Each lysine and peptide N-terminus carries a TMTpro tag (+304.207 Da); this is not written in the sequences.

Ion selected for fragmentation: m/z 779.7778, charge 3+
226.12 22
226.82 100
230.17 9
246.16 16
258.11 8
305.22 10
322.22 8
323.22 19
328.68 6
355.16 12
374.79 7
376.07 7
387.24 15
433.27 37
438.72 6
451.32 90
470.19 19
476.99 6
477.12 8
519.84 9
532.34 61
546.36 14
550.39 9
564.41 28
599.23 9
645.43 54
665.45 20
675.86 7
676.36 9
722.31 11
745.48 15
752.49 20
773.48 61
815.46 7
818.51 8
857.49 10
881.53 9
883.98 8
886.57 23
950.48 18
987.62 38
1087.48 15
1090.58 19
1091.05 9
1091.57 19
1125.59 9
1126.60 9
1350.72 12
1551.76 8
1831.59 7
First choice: QVIQLTPQEDESTLK
Estimated confidence: 0.99
Could also be: -
Chemical formula: C90[13C]14H175N21[15N]4O34
Monoisotopic mass: 2336.3084 Da
Backbone bonds with an ion: 11 of 14
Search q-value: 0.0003
Precursor neutral mass: 2336.312 Da
Order not fixed by the main ion series: P7-D10
Fragment matches: [(226.12, "internal PQ"), (258.11, "internal QE"), (305.22, "cleaved tag"), (355.16, "internal PQE"), (433.27, "b1"), (451.32, "y1"), (470.19, "internal PQED"), (532.34, "b2"), (564.41, "y2"), (599.23, "internal PQEDE"), (645.43, "b3"), (665.45, "y3"), (675.86, "y9^2"), (676.36, "y9^2 isotope"), (752.49, "y4"), (773.48, "b4"), (881.53, "y5"), (886.57, "b5"), (987.62, "b6"), (1350.72, "y9")]

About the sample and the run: For digestion, trypsin was used. Acquisition instrument: Orbitrap Fusion Lumos.